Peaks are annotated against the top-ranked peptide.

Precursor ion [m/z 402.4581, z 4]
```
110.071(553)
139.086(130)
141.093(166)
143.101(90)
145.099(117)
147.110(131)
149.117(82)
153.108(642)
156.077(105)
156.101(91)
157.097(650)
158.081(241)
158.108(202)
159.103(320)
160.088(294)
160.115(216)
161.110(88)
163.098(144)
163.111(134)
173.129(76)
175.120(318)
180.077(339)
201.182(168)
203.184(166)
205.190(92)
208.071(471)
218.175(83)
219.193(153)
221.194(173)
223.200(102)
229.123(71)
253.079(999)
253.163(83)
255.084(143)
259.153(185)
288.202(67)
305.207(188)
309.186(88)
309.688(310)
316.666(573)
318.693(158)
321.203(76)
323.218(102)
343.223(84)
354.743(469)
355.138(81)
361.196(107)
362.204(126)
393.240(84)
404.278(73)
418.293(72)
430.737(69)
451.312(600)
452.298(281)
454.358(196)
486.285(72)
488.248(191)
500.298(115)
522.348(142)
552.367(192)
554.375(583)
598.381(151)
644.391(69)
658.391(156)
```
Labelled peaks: y(4)^2+ = 316.666, Imm-H = 110.071, y(1) = 175.120, b(5)^2+ = 488.248, y(3)^2+ = 259.153, b(3)^2+ = 362.204, y(2) = 361.196, b(4)^2+ = 430.737
Best match: (itraq8)-FRDHDDRWR
Conf.: 0.99
Elemental formula: C63[13C]7H103N24[15N]O19
Theoretical neutral mass: 1605.8067 Da
Error: -2.1 ppm
Cleavages seen: 6 of 8
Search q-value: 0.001
Source protein: RNA helicase (C7M84_006115, A0A3R7PL42)
Residues: 156-164
Protein's organism: Penaeus vannamei
Precursor neutral mass: 1605.803 Da

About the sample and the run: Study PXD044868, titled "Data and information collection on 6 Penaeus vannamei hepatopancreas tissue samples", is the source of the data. Biological source: Penaeus vannamei. Recorded for this sample: material: hepatopancreas; treatment: white spot syndrome virus infection; time: 12 h post infection. The peptides come from proteins digested with trypsin. Measured on Q Exactive HF.